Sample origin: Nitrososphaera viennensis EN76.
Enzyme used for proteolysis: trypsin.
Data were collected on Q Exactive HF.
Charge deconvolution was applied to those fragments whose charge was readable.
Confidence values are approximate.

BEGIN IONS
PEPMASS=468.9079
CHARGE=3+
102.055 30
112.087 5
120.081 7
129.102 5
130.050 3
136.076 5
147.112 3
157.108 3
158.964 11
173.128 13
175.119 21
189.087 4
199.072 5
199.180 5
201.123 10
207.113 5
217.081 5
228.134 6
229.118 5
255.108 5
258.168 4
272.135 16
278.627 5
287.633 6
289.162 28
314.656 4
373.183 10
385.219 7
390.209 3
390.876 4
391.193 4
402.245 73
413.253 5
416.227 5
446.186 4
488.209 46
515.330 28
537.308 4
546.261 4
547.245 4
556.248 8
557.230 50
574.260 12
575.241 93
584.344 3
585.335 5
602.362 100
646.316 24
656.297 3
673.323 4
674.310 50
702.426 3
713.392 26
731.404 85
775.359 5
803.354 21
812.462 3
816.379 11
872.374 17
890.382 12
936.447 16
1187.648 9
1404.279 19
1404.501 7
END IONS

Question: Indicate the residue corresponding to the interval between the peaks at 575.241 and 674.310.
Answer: The match is valine (V): gap 99.069, residue mass 99.068.

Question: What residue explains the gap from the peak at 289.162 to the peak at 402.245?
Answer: The residue matching the gap of 113.083 is leucine or isoleucine (L/I), residue mass 113.084.

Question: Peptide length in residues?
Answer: 12 residues in total.

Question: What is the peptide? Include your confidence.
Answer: RSEN[Deamidated]SVESLLNR
Match confidence: almost certain, 99%

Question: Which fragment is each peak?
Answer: 102.06 -> immonium E; 112.09 -> immonium R-NH3; 157.11 -> y1-H2O; 173.13 -> internal SL-CO; 175.12 -> y1; 189.09 -> internal SE-CO; 199.07 -> internal SE-H2O; 201.12 -> internal SL; 217.08 -> internal SE; 228.13 -> internal LN; 229.12 -> internal VE; 258.17 -> y4^2; 272.14 -> y2-NH3; 289.16 -> y2; 373.18 -> b3; 385.22 -> y3-NH3; 402.25 -> y3; 488.21 -> b4; 515.33 -> y4; 547.25 -> a5; 557.23 -> b5-H2O; 575.24 -> b5; 585.34 -> y5-NH3; 602.36 -> y5; 646.32 -> a6; 656.30 -> b6-H2O; 674.31 -> b6; 713.39 -> y6-H2O; 731.40 -> y6; 775.36 -> a7; 803.35 -> b7; 812.46 -> y7-H2O; 872.37 -> b8-H2O; 890.38 -> b8